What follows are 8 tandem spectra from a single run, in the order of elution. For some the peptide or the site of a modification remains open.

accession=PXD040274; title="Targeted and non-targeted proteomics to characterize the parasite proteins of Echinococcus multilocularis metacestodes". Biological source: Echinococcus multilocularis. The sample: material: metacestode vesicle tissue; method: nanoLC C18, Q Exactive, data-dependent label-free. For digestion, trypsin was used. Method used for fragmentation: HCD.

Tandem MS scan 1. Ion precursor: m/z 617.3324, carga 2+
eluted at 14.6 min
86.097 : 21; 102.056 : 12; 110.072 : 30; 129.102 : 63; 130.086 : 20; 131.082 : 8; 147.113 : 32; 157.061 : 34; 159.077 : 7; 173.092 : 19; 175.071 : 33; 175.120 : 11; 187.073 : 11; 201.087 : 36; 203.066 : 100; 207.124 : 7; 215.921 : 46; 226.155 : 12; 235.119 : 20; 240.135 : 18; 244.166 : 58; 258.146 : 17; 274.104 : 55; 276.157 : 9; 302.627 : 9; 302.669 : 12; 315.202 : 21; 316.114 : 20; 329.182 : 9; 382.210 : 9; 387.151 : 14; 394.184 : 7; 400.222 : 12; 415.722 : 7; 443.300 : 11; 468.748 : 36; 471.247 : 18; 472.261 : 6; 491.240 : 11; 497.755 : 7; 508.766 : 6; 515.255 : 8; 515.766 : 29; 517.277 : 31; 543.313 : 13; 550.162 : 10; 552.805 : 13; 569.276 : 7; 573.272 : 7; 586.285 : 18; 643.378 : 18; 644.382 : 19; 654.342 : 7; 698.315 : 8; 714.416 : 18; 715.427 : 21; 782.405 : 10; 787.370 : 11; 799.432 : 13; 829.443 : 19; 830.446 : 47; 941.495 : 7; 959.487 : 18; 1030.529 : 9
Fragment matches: 147.113: y1 +K | 276.157: y2 +E | 517.277: y8++ | 329.182: b3 +TVQ | 830.446: b7 | 129.102: y1-H2O | 130.086: y1-NH3 | 258.146: y2-H2O | 86.097: imm L/I | 102.056: imm E
Best match: TVQQIM(+15.99)LQEK
Confidence in the match: unlikely
Likely co-fragmented peptide: SDAEDAAEKAPK [z=2] - 203.066: b2 | 244.166: y2 | 274.104: b3 | 315.202: y3 | 443.300: y4 | 643.378: y6 | 714.416: y7 | 829.443: y8

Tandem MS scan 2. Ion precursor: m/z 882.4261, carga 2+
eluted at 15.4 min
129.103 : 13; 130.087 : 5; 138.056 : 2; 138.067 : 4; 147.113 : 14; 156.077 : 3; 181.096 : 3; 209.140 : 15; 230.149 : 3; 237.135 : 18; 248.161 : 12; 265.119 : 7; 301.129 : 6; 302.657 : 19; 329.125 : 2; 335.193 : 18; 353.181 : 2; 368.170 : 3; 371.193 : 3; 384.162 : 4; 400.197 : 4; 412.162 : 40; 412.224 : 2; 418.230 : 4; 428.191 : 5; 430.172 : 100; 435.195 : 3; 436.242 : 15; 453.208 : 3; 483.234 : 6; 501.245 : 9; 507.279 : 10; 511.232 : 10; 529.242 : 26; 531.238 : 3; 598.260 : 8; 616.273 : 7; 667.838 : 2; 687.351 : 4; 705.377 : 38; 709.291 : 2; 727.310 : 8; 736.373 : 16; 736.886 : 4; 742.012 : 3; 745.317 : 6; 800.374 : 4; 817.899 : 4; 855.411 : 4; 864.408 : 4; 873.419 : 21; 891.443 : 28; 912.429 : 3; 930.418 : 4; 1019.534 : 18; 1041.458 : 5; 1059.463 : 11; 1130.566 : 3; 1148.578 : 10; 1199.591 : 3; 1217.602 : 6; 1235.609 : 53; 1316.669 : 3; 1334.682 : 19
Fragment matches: 147.113: y1 +K | 248.161: y2 +T | 335.193: y3 +S | 436.242: y4 +T | 507.279: y5 +A | 705.377: y7 +PT | 891.443: y9 +GE | 1019.534: y10 +K | 1148.578: y11 +E | 1235.609: y12 +S | 1334.682: y13 +V | 667.838: y13++ | 736.373: y14++ +H | 817.899: y15++ +Y | 430.172: b3 +EYH | 529.242: b4 +V | 616.273: b5 +S | 745.317: b6 +E | 873.419: b7 +K | 930.418: b8 +G | 1059.463: b9 +E | 129.103: y1-H2O | 130.087: y1-NH3 | 230.149: y2-H2O | 418.230: y4-H2O | 1130.566: y11-H2O | 1217.602: y12-H2O | 1316.669: y13-H2O | 412.162: b3-H2O | 511.232: b4-H2O | 598.260: b5-H2O | 727.310: b6-H2O | 855.411: b7-H2O | 912.429: b8-H2O | 1041.458: b9-H2O | 800.374: b15-H2O++ | 265.119: a2 | 501.245: a4 | 209.140: internal HV-CO | 237.135: internal HV | 301.129: internal YH | 371.193: internal PTAT | 400.197: internal YHV | 453.208: internal HVSE
Best match: EYHVSEKGEPTATSTK
Confidence in the match: confident
Protein: Phosphatase 2a inhibitor i2pp2a (EmuJ_000465500, A0A068XZ08)
Protein positions: 175-190

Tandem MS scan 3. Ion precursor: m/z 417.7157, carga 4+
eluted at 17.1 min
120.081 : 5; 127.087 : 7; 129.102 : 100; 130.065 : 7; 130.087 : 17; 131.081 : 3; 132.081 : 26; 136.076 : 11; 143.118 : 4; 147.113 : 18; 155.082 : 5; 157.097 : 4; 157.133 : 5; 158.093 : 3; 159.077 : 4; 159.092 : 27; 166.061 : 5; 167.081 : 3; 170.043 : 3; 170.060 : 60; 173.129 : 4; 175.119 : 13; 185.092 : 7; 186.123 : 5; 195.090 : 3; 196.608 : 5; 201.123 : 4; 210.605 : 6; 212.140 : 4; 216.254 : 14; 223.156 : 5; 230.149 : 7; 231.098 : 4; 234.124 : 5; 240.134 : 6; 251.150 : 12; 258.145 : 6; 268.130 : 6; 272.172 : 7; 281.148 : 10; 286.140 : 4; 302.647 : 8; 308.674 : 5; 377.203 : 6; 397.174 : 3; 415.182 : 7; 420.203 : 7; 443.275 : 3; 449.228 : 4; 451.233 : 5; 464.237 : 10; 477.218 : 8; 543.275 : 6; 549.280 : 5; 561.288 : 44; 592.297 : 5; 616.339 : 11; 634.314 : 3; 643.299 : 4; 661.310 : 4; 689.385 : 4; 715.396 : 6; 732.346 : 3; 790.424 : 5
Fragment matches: 147.113: y1 +K | 377.203: y3 +TE | 464.237: y4 +S | 561.288: y5 +P | 281.148: y5++ | 689.385: y6 +K | 790.424: y7 +T | 129.102: y1-H2O | 130.087: y1-NH3 | 258.145: y2-H2O | 543.275: y5-H2O | 451.233: y8-H2O++ | 268.130: internal PST-H2O | 286.140: internal PST | 415.182: internal PSTE | 159.092: imm W
Best match: WLHGPSAETKPSTEK
Confidence in the match: probable
Protein: Sj ts4 protein (EmuJ_000393000, A0A068XWY5)
Protein positions: 270-284

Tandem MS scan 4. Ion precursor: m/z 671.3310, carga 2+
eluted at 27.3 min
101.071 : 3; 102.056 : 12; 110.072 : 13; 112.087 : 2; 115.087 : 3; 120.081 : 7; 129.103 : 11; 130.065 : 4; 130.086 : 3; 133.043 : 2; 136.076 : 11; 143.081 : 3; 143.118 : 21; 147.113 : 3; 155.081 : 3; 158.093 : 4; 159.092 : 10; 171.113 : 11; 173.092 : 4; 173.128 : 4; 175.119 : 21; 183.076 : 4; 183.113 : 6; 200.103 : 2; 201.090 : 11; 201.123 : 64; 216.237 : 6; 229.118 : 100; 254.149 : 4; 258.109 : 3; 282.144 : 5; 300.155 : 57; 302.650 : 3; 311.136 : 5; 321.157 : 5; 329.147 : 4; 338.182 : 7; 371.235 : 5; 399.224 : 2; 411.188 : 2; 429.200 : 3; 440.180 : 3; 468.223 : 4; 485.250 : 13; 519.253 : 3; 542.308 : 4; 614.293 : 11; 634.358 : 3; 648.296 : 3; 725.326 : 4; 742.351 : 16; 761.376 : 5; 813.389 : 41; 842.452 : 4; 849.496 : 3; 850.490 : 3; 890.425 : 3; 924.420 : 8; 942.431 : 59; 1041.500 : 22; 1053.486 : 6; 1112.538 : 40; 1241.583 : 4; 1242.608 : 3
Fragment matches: 175.119: y1 +R | 338.182: y2 +Y | 485.250: y3 +F | 614.293: y4 +E | 742.351: y5 +Q | 813.389: y6 +A | 942.431: y7 +E | 1041.500: y8 +V | 1112.538: y9 +A | 1241.583: y10 +E | 229.118: b2 +VE | 300.155: b3 +A | 399.224: b4 +V | 158.093: y1-NH3 | 321.157: y2-NH3 | 468.223: y3-NH3 | 725.326: y5-NH3 | 924.420: y7-H2O | 282.144: b3-H2O | 201.123: a2 | 143.118: internal AV-CO | 171.113: internal AV | 200.103: internal AQ | 258.109: internal QE | 311.136: internal EAQ-H2O | 329.147: internal EAQ | 429.200: internal EAVE | 440.180: internal EFY | 101.071: imm Q | 102.056: imm E | 112.087: imm R-NH3 | 120.081: imm F | 136.076: imm Y
Best match: VEAVEAQEFYR isolated at M+1
Confidence in the match: probable

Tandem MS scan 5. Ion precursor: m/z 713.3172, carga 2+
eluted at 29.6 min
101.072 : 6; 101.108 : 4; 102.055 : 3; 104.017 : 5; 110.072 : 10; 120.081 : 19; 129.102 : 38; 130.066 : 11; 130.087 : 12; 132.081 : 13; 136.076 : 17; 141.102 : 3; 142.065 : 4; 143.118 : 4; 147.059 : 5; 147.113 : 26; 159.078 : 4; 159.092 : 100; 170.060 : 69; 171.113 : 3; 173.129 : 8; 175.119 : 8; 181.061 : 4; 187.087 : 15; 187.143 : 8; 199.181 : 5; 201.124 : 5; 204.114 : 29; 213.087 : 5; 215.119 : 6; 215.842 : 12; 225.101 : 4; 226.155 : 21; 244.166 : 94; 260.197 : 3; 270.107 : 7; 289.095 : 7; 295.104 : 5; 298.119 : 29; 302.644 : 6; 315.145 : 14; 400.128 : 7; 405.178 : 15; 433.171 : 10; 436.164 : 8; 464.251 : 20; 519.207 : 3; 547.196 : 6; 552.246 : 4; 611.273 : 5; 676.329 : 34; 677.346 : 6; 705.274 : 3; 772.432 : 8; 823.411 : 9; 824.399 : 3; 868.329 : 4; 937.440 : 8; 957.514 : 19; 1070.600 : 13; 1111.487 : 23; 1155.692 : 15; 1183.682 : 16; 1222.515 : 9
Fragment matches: none
Best match: no reliable match

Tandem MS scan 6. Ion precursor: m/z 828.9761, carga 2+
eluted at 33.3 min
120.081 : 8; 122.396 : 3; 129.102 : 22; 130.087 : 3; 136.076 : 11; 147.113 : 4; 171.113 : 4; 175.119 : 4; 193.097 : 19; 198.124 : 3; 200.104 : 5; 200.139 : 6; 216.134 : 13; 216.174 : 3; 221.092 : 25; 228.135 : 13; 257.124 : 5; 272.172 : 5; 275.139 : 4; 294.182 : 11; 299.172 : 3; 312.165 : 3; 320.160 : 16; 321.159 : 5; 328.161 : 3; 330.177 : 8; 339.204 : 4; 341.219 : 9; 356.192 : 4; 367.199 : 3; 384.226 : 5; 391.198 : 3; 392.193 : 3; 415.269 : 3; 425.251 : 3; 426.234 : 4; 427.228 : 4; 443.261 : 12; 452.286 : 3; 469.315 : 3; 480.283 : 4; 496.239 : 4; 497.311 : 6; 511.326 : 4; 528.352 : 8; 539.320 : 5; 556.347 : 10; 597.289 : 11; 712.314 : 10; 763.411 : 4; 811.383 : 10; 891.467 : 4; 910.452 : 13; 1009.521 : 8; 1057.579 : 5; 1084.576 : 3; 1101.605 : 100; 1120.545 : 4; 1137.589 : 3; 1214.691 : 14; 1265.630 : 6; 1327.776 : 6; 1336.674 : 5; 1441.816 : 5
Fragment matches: 175.119: y1 +R | 272.172: y2 +P | 763.411: y6 | 891.467: y7 +Q | 1101.605: y9 +PL | 1214.691: y10 +L | 1327.776: y11 +L | 1441.816: y12 +N | 216.134: b2 +SK | 330.177: b3 +N | 443.261: b4 +L | 556.347: b5 +L | 356.192: y3-NH3 | 1084.576: y9-NH3 | 198.124: b2-H2O | 312.165: b3-H2O | 425.251: b4-H2O | 426.234: b4-NH3 | 539.320: b5-NH3 | 415.269: a4 | 528.352: a5 | 200.139: internal NL-CO | 228.135: internal NL | 339.204: internal PLQ | 341.219: internal NLL | 452.286: internal LPLQ | 469.315: internal KNLL | 136.076: imm Y
Best match: SKNLLPLQYNLTPR
Confidence in the match: confident
Protein: 1 acyl sn glycerol 3 phosphate acyltransferase (EmuJ_000439000, A0A068Y4E7)
Protein positions: 186-199
Likely co-fragmented peptide: GYVAGAQVVVDTSDFK [z=2] - 147.113: y1 | 221.092: b2 | 294.182: y2 | 320.160: b3 | 391.198: b4 | 496.239: y4 | 597.289: y5 | 712.314: y6 | 811.383: y7 | 910.452: y8 | 1009.521: y9 | 1265.630: y12 | 1336.674: y13

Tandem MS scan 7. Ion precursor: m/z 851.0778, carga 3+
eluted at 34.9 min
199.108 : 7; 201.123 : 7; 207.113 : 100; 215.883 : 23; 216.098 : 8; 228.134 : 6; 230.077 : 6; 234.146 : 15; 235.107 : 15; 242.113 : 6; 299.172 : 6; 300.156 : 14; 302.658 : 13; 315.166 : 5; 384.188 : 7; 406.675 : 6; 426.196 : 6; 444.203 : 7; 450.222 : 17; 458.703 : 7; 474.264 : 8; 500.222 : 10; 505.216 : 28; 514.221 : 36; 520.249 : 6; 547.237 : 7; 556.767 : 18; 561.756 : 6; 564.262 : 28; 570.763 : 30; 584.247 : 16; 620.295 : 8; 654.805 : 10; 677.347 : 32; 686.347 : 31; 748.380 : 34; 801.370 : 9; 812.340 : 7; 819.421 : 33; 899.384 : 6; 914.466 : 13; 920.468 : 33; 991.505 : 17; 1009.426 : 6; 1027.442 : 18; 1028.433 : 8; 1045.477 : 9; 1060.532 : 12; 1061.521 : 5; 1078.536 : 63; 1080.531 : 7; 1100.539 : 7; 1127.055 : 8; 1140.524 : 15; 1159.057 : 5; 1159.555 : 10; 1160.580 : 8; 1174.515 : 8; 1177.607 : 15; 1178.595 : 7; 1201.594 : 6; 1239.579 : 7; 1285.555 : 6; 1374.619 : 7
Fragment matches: 234.146: y2 +SK | 450.222: y4 +SE | 564.262: y5 +N | 677.347: y6 +L | 748.380: y7 +A | 819.421: y8 +A | 920.468: y9 +T | 991.505: y10 +A | 1078.536: y11 +S | 1177.607: y12 +V | 1159.057: y22++ | 235.107: b2 +SF | 1374.619: b12 | 547.237: y5-NH3 | 1060.532: y11-H2O | 1061.521: y11-NH3 | 1160.580: y12-NH3 | 1127.055: y22-CH4SO++ | 1028.433: b9-H2O | 207.113: a2 | 199.108: internal PT | 216.098: internal SQ | 228.134: internal LN | 299.172: internal ALN | 300.156: internal PTT | 315.166: internal LNS | 584.247: internal PTTM(+15.99)H | 1159.555: y22++ isotope
Best match: SFPTTM(+15.99)HPMSQLVSATAALNSESK
Confidence in the match: possible
Runners-up: SFPTTMHPM(+15.99)SQLVSATAALNSESK [possible]
Protein: Citrate synthase (EmuJ_001028500, A0A068YK77)
Protein positions: 158-181

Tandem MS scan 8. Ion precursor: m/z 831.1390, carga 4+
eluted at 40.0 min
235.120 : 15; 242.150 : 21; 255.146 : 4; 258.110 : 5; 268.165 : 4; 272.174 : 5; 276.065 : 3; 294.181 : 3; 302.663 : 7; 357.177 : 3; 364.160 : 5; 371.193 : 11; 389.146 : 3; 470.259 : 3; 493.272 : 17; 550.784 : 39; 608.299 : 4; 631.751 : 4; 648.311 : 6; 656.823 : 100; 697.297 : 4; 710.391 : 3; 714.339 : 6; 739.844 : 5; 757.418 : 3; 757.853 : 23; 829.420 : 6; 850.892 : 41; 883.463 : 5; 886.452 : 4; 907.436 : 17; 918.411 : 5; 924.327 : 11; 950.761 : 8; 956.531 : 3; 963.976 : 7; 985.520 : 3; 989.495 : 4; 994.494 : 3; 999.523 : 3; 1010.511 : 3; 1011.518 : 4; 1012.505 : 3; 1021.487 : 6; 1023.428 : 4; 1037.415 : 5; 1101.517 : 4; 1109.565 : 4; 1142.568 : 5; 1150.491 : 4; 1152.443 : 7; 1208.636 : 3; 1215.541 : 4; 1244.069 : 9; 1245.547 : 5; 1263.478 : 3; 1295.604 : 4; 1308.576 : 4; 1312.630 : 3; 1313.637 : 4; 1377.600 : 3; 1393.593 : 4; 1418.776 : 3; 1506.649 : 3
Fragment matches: none
Best match: unknown